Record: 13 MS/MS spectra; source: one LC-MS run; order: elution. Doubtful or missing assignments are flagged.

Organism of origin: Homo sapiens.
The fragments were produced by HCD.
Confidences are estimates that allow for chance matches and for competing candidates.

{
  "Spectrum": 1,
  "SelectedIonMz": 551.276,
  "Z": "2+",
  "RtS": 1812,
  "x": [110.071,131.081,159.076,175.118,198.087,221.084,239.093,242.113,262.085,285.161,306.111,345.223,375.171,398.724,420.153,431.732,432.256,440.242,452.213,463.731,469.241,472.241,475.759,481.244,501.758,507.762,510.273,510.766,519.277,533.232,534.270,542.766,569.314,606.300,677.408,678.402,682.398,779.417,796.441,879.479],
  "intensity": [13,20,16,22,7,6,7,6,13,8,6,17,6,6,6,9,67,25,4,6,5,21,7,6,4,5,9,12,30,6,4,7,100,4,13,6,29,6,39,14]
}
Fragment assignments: 175.118 [y1 +R]; 345.223 [y3 +GL]; 432.256 [y4 +S]; 569.314 [y5 +H]; 285.161 [y5²⁺]; 682.398 [y6 +L]; 796.441 [y7 +N]; 398.724 [y7²⁺]; 472.241 [y8²⁺ +M(ox)]; 507.762 [y9²⁺ +A]; 159.076 [b2 +SA]; 306.111 [b3 +M(ox)]; 420.153 [b4 +N]; 779.417 [y7-NH3]; 879.479 [y8-CH4SO]; 440.242 [y8-CH4SO²⁺]; 463.731 [y8-NH3²⁺]; 475.759 [y9-CH4SO²⁺]; 242.113 [b3-CH4SO]; 469.241 [b5-CH4SO]; 606.300 [b6-CH4SO]; 131.081 [a2]; 519.277 [precursor-CH4SO²⁺]; 542.766 [precursor-NH3²⁺]; 262.085 [int. M(ox)N]; 375.171 [int. M(ox)NL]; 110.071 [imm H]
What it could be:
1) SAM(ox)NLHSGLR | 99%
Formula: C44H76N16O15S
Calculated monoisotopic mass: 1100.5397 Da

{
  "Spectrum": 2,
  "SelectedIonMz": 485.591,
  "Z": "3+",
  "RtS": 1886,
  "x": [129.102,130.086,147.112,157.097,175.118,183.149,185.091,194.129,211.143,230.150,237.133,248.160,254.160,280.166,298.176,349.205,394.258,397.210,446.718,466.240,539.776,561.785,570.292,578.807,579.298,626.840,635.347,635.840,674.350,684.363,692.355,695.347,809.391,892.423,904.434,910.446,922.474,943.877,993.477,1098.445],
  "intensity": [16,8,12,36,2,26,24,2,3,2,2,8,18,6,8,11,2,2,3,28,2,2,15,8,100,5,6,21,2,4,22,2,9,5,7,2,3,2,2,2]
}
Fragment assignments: 147.112 [y1 +K]; 248.160 [y2 +T]; 349.205 [y3 +T]; 692.355 [y7]; 904.434 [y9 +PN(deam)]; 579.298 [y11²⁺ +PR]; 635.840 [y12²⁺ +L]; 684.363 [y13²⁺ +P]; 185.091 [b2 +SP]; 298.176 [b3 +L]; 129.102 [y1-H2O]; 130.086 [y1-NH3]; 230.150 [y2-H2O]; 674.350 [y7-H2O]; 570.292 [y11-H2O²⁺]; 626.840 [y12-H2O²⁺]; 280.166 [b3-H2O]; 157.097 [a2]; 183.149 [int. PL-CO]; 211.143 [int. PL]; 254.160 [int. PR]; 466.240 [int. PRPN(deam)]
What it could be:
1) SPLPRPN(deam)GTANTTK | 99%
Formula: C61H103N19O22
Calculated monoisotopic mass: 1453.7525 Da

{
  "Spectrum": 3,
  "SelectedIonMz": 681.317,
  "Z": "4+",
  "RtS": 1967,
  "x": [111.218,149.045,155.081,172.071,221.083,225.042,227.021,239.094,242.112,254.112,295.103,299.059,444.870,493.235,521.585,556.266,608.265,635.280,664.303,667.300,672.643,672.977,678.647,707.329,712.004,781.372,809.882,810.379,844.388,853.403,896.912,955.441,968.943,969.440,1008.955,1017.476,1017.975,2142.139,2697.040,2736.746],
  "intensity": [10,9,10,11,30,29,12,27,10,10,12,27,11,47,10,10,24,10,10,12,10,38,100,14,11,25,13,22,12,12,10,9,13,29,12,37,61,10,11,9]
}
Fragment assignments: 493.235 [y5]; 608.265 [y6 +D]; 707.329 [y7 +V]; 844.388 [y8 +H]; 781.372 [y14²⁺]; 809.882 [y15²⁺ +G]; 853.403 [y16²⁺ +S]; 896.912 [y17²⁺ +S]; 968.943 [y19²⁺ +GS]; 1017.476 [y20²⁺ +P]; 678.647 [y20³⁺]; 172.071 [b2 +GN]; 667.300 [y12-H2O²⁺]; 1008.955 [y20-NH3²⁺]; 155.081 [int. PG]; 242.112 [int. PGS]; 810.379 [y15²⁺ 13C]; 969.440 [y19²⁺ 13C]; 1017.975 [y20²⁺ 13C]
What it could be:
1) GNQSTTVPGSSSGPLQNHQHVDSSSGR via the M+1 peak | 80%
2) GNQ(deam)STTVPGSSSGPLQNHQHVDSSSGR | 5%
Deamidation and a 13C precursor both add about 1 Da.

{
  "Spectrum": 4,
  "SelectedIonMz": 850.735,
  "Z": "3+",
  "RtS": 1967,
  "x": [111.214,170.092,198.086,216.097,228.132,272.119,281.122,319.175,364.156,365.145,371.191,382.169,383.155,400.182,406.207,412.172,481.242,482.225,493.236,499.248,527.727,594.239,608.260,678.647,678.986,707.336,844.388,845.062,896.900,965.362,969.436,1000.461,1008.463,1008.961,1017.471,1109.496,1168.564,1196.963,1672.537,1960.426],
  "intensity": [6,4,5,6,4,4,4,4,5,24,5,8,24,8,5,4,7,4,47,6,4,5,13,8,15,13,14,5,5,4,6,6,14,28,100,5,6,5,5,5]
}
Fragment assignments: 319.175 [y3 +SGR]; 406.207 [y4 +S]; 493.236 [y5 +S]; 608.260 [y6 +D]; 707.336 [y7 +V]; 844.388 [y8 +H]; 1109.496 [y10 +HQ]; 1017.471 [y20²⁺]; 216.097 [b2 +QS]; 1008.463 [y20-H2O²⁺]; 1008.961 [y20-NH3²⁺]; 198.086 [b2-H2O]; 400.182 [b4-H2O]; 499.248 [b5-H2O]; 845.062 [precursor-NH3³⁺]
What it could be:
1) QSTTVPGSSSGPLQNHQHVDSSSGR | 90%
Formula: C102H164N36O41
Calculated monoisotopic mass: 2549.1855 Da

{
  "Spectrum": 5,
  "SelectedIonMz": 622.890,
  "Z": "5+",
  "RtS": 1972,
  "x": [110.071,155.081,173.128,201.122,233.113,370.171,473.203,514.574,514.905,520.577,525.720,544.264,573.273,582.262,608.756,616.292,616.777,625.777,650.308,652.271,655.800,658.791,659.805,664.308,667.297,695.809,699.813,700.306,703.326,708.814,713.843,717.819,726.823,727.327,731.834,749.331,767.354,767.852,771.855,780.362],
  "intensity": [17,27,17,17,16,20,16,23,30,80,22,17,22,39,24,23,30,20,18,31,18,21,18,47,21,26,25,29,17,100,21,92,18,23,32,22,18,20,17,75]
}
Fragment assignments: 233.113 [y2 +VD]; 370.171 [y3 +H]; 749.331 [y6 +NHQ]; 544.264 [y9²⁺ +PLQ]; 616.292 [y11²⁺ +SG]; 659.805 [y12²⁺ +S]; 703.326 [y13²⁺ +S]; 731.834 [y14²⁺ +G]; 780.362 [y15²⁺ +P]; 520.577 [y15³⁺]; 201.122 [b2 +LS]; 727.327 [b8]; 582.262 [b12²⁺]; 625.777 [b13²⁺ +S]; 726.823 [b15²⁺ +TT]; 771.855 [y15-NH3²⁺]; 616.777 [b13-H2O²⁺]; 667.297 [b14-H2O²⁺]; 717.819 [b15-H2O²⁺]; 767.354 [b16-H2O²⁺]; 767.852 [b16-NH3²⁺]; 173.128 [a2]; 155.081 [int. PG]; 110.071 [imm H]
What it could be:
1) LSGSGTHSHGNQSTTVPGSSSGPLQNHQHVD | 90%
Formula: C126H196N44O49
Calculated monoisotopic mass: 3109.4198 Da

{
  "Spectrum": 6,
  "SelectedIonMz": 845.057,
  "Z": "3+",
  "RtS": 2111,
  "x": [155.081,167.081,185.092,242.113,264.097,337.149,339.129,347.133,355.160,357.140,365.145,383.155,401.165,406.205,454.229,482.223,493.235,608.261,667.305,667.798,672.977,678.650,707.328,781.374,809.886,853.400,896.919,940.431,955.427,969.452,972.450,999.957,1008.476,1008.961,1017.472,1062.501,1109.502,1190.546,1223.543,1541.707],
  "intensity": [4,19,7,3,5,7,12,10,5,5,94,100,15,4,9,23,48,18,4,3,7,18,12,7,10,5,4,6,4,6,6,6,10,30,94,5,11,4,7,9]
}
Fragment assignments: 406.205 [y4]; 493.235 [y5 +S]; 608.261 [y6 +D]; 707.328 [y7 +V]; 972.450 [y9 +QH]; 1109.502 [y10 +H]; 1223.543 [y11 +N]; 809.886 [y15²⁺]; 853.400 [y16²⁺ +S]; 896.919 [y17²⁺ +S]; 940.431 [y18²⁺ +S]; 1017.472 [y20²⁺ +PG]; 401.165 [b4]; 955.427 [y9-NH3]; 667.305 [y12-H2O²⁺]; 667.798 [y12-NH3²⁺]; 1008.476 [y20-H2O²⁺]; 1008.961 [y20-NH3²⁺]; 383.155 [b4-H2O]; 482.223 [b5-H2O]; 155.081 [int. PG]; 242.113 [int. PGS]
What it could be:
1) (pyro)-QSTTVPGSSSGPLQNHQHVDSSSGR | 99%
Formula: C102H161N35O41
Calculated monoisotopic mass: 2532.1589 Da

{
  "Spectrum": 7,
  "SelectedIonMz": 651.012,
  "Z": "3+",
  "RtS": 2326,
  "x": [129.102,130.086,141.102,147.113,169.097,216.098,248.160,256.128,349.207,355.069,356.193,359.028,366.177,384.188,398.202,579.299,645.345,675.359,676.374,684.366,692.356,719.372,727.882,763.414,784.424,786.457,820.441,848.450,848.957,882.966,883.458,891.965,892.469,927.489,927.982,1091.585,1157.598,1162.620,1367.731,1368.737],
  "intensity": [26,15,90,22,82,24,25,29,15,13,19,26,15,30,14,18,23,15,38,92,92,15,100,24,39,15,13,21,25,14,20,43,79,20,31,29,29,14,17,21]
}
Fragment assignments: 147.113 [y1 +K]; 248.160 [y2 +T]; 349.207 [y3 +T]; 692.356 [y7]; 1157.598 [y11]; 579.299 [y11²⁺]; 1367.731 [y13 +PL]; 684.366 [y13²⁺]; 727.882 [y14²⁺ +S]; 784.424 [y15²⁺ +L]; 848.450 [y17²⁺ +GA]; 891.965 [y18²⁺ +S]; 927.489 [y19²⁺ +A]; 169.097 [b2 +PA]; 256.128 [b3 +S]; 384.188 [b5 +GA]; 129.102 [y1-H2O]; 130.086 [y1-NH3]; 675.359 [y13-H2O²⁺]; 719.372 [y14-NH3²⁺]; 882.966 [y18-H2O²⁺]; 883.458 [y18-NH3²⁺]; 366.177 [b5-H2O]; 141.102 [a2]; 356.193 [a5]; 216.098 [int. NT]; 676.374 [int. PLPRPN(deam)]; 848.957 [y17²⁺ 13C]; 892.469 [y18²⁺ 13C]; 1368.737 [y13 13C]
What it could be:
1) PASGALSPLPRPN(deam)GTANTTK | 98%
Formula: C83H139N25O29
Calculated monoisotopic mass: 1950.0171 Da

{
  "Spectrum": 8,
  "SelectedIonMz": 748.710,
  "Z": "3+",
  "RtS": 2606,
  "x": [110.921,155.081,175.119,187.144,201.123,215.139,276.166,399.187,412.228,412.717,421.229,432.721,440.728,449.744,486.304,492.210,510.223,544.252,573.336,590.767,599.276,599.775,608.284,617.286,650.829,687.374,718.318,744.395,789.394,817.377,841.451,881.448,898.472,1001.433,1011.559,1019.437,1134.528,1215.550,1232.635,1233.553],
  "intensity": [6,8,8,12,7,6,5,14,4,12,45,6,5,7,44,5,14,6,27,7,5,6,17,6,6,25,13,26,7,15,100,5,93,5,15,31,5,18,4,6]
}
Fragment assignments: 175.119 [y1 +R]; 276.166 [y2 +T]; 486.304 [y4 +PI]; 573.336 [y5 +S]; 687.374 [y6 +N]; 744.395 [y7 +G]; 841.451 [y8 +P]; 421.229 [y8²⁺]; 898.472 [y9 +G]; 449.744 [y9²⁺]; 1011.559 [y10 +L]; 718.318 [b7]; 817.377 [b8 +V]; 1019.437 [b10 +SD]; 510.223 [b10²⁺]; 1233.553 [b12 +LT]; 617.286 [b12²⁺]; 412.228 [y8-H2O²⁺]; 412.717 [y8-NH3²⁺]; 881.448 [y9-NH3]; 440.728 [y9-H2O²⁺]; 1001.433 [b10-H2O]; 1215.550 [b12-H2O]; 608.284 [b12-H2O²⁺]; 155.081 [int. GP]; 187.144 [int. LT-CO]; 215.139 [int. LT]
What it could be:
1) SSSGRENVSDLTLGPGNSPITR | 99%
Formula: C91H154N30O36
Calculated monoisotopic mass: 2243.1142 Da

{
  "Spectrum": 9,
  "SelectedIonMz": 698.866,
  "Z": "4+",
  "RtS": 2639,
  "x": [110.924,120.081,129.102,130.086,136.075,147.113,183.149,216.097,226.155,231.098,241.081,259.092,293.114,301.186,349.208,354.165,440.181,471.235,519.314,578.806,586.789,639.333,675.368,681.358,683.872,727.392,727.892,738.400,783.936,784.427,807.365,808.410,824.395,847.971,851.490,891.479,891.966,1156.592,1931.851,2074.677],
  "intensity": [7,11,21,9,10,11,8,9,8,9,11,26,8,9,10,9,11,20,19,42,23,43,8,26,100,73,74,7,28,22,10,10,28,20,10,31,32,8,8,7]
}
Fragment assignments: 147.113 [y1 +K]; 349.208 [y3 +TT]; 1156.592 [y11]; 578.806 [y11²⁺]; 683.872 [y13²⁺ +PL]; 727.392 [y14²⁺ +S]; 783.936 [y15²⁺ +L]; 847.971 [y17²⁺ +GA]; 891.479 [y18²⁺ +S]; 784.427 [y23³⁺]; 129.102 [y1-H2O]; 130.086 [y1-NH3]; 675.368 [y13-NH3²⁺]; 216.097 [int. NT]; 727.892 [y14²⁺ 13C]
What it could be:
1) (carb)-SPITRMNPASGALSPLPRPNGTANTTK | 90%
Formula: C117H198N38O39S
Calculated monoisotopic mass: 2791.4399 Da

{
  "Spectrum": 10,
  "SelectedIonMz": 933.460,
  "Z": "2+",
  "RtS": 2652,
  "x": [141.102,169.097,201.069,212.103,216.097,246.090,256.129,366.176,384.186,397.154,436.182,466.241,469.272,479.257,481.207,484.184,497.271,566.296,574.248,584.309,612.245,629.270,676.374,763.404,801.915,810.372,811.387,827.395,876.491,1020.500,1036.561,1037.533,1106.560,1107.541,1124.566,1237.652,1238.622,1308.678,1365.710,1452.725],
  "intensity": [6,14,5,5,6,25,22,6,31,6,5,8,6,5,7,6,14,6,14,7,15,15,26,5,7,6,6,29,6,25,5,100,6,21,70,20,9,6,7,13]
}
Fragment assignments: 574.248 [y6]; 827.395 [y8 +PR]; 1037.533 [y10 +PL]; 1124.566 [y11 +S]; 1237.652 [y12 +L]; 1308.678 [y13 +A]; 1365.710 [y14 +G]; 246.090 [b2 +MN]; 629.270 [b7]; 810.372 [y8-NH3]; 1020.500 [y10-NH3]; 1106.560 [y11-H2O]; 1107.541 [y11-NH3]; 801.915 [y17-H2O²⁺]; 397.154 [b4-NH3]; 484.184 [b5-NH3]; 612.245 [b7-NH3]; 141.102 [int. PA-CO]; 169.097 [int. PA]; 212.103 [int. NP]; 216.097 [int. ASG]; 256.129 [int. PAS]; 384.186 [int. PASGA]; 466.241 [int. PRPN(deam)]; 497.271 [int. PASGAL]; 676.374 [int. PLPRPN(deam)]
What it could be:
1) MNPASGALSPLPRPN(deam)GTAN | 95%
Formula: C78H128N24O27S
Calculated monoisotopic mass: 1864.9101 Da

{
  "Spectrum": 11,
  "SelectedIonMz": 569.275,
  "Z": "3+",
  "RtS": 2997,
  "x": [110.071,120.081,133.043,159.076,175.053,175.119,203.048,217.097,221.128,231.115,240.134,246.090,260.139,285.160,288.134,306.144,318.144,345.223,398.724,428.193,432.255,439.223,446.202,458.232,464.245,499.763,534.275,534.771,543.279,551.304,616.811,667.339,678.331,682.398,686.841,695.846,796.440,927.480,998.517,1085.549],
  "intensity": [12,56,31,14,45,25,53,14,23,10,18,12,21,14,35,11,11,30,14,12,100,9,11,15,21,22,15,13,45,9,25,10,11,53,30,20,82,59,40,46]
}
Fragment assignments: 175.119 [y1 +R]; 345.223 [y3 +GL]; 432.255 [y4 +S]; 285.160 [y5²⁺ +H]; 682.398 [y6 +L]; 796.440 [y7 +N]; 398.724 [y7²⁺]; 927.480 [y8 +M]; 464.245 [y8²⁺]; 998.517 [y9 +A]; 499.763 [y9²⁺]; 1085.549 [y10 +S]; 543.279 [y10²⁺]; 616.811 [y11²⁺ +F]; 667.339 [y12²⁺ +T]; 695.846 [y13²⁺ +G]; 203.048 [b1 +(ac)-C(cam)]; 551.304 [y5-H2O]; 534.275 [y10-H2O²⁺]; 534.771 [y10-NH3²⁺]; 686.841 [y13-H2O²⁺]; 175.053 [a1]; 288.134 [a2]; 159.076 [int. GT]; 246.090 [int. MN]; 306.144 [int. GTF]; 110.071 [imm H]; 120.081 [imm F]; 133.043 [imm C(cam)]
What it could be:
1) (ac)-C(cam)IGTFSAMNLHSGLR | 99%
Formula: C72H116N22O22S2
Calculated monoisotopic mass: 1704.8076 Da

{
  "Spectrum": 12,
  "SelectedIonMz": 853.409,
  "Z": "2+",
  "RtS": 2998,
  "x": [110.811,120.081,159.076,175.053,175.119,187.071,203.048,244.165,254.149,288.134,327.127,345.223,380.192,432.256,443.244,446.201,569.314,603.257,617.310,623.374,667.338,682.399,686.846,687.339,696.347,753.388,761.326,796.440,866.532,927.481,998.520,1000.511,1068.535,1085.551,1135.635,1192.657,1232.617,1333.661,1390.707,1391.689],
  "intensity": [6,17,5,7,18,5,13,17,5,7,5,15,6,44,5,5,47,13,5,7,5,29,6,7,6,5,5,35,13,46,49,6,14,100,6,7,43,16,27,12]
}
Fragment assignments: 175.119 [y1 +R]; 345.223 [y3 +GL]; 432.256 [y4 +S]; 569.314 [y5 +H]; 682.399 [y6 +L]; 796.440 [y7 +N]; 927.481 [y8 +M]; 998.520 [y9 +A]; 1085.551 [y10 +S]; 1232.617 [y11 +F]; 1333.661 [y12 +T]; 667.338 [y12²⁺]; 203.048 [b1 +(ac)-C(cam)]; 686.846 [y13-H2O²⁺]; 687.339 [y13-NH3²⁺]; 603.257 [b5-H2O]; 761.326 [b7-H2O]; 175.053 [a1]; 288.134 [a2]; 159.076 [int. GT]; 120.081 [imm F]
What it could be:
1) (ac)-C(cam)IGTFSAMNLHSGLR | 99%
Formula: C72H116N22O22S2
Calculated monoisotopic mass: 1704.8076 Da

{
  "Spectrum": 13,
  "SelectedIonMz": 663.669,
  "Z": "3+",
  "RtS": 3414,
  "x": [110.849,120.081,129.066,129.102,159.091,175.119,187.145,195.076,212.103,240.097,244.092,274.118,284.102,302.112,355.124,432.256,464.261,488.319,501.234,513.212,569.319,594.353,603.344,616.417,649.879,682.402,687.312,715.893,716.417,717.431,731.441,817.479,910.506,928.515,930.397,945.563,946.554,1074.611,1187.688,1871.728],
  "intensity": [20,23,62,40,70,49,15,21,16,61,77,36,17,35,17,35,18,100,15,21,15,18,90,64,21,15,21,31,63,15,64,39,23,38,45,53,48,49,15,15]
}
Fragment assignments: 175.119 [y1 +R]; 488.319 [y4 +SLL]; 603.344 [y5 +D]; 716.417 [y6 +I]; 817.479 [y7 +T]; 501.234 [b4]; 687.312 [b5 +W]; 930.397 [b7 +DQ]; 928.515 [y8-H2O]; 159.091 [imm W]
What it could be:
1) KEQDWDQIQ(deam)TIDSLLR | 80%
2) KEQDWDQIQTIDSLLR via the M+1 peak | 15%
3) KEQDWDQ(deam)IQTIDSLLR | 5%